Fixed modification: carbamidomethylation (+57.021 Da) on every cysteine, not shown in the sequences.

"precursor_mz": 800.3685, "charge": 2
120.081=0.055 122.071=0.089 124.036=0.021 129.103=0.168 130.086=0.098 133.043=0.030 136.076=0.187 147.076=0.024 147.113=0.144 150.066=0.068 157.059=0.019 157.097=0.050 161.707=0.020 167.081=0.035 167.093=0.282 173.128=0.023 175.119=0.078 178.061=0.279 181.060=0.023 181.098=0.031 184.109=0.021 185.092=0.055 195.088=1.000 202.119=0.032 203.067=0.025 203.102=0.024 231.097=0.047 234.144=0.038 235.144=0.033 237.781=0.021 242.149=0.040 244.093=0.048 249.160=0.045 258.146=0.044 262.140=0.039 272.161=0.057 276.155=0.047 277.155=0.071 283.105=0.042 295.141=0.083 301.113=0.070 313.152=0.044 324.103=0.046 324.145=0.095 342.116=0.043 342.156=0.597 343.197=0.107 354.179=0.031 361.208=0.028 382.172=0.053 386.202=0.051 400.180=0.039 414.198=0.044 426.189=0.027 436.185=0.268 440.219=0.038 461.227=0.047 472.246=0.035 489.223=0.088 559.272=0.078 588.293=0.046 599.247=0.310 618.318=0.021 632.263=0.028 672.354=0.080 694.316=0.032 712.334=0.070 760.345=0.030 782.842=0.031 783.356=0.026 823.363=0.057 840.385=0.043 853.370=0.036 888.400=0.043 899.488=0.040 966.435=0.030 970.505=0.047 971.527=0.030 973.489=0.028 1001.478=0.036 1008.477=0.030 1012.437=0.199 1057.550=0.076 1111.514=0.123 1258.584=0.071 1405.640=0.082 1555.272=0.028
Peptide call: GHFFVGDQIYCEK - near certain, 99%
Formula: C73H102N18O21S; Theoretical neutral mass: 1598.7188 Da; Precursor error: +2.3 ppm; Explained intensity: 68%; Cleavages seen: 10 of 12; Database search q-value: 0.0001; Taxon: Rattus norvegicus; Measured neutral mass: 1598.722 Da; Residues the ladder does not order: G1-H2, G6-D7
Interpreted peaks:
195.088: b2
342.156: b3
599.247: y4
167.093: a2
436.185: y3
1012.437: y8
136.076: Y immonium
129.103: y1-H2O
147.113: y1
1111.514: y9
130.086: y1-NH3
324.145: b3-H2O
489.223: b4
1405.640: y11
277.155: internal-IY
1258.584: y10
301.113: internal-GDQ
712.334: y5
823.363: y6-NH3
120.081: F immonium
157.097: internal-VG
244.093: internal-DQ
461.227: a4
276.155: y2
588.293: b5
324.103: internal-YC
249.160: internal-IY-CO
258.146: y2-H2O
414.198: internal-GDQI
840.385: y6
888.400: b8
242.149: internal-QI
400.180: internal-VGDQ
1001.478: b9
694.316: y5-H2O
760.345: b7
133.043: C(cam) immonium
973.489: a9

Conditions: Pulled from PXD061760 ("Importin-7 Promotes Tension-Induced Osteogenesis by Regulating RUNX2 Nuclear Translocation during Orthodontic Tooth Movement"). The biological material was derived from Rattus norvegicus. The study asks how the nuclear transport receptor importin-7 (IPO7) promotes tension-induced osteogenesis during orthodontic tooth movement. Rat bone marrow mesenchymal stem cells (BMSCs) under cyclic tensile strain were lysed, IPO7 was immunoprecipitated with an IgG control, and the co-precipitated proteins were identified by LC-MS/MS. Proteolysis was carried out with trypsin. MS instrument: Q Exactive. Processing: isotope clusters collapsed and converted to charge 1; other peaks left as measured.